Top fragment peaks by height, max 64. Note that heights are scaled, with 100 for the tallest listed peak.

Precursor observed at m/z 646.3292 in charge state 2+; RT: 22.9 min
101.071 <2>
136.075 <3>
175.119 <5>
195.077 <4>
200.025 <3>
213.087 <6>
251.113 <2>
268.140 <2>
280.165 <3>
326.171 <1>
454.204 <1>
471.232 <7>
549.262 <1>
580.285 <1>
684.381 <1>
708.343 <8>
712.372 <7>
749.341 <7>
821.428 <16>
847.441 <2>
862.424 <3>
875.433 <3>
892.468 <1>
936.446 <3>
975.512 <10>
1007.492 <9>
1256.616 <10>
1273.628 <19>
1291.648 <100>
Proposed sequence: QRADLGAYQNR [0.99]
Chemical formula: C53H86N20O18
Error: +0.7 ppm
Intensity explained: 71%
Bond coverage: 7 of 10
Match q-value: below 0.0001
Order not fixed by the main ion series: Q1-R2, G6-A7, Q9-N10
Fragment ions:
mz,ion
175.119,y1
580.285,y4
708.343,y6
821.428,y7
936.446,y8
1007.492,y9
471.232,b4
712.372,b7
875.433,b8
268.140,b2-17
454.204,b4-17
101.071,a1
684.381,a7
847.441,a8
1291.648,p
136.075,immonium Y

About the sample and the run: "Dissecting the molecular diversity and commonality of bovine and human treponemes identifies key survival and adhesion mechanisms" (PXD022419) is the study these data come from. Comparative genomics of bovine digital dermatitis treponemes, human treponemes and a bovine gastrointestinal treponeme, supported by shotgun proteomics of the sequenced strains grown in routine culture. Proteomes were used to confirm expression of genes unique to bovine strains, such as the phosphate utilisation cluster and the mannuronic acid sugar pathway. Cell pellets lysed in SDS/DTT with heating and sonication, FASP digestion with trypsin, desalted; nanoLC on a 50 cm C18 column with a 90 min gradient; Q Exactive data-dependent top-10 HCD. Recorded for this sample: organism: Treponema phagedenis; material: cell pellet. Digestion protease: trypsin. The experiment used Q Exactive as its mass spectrometer.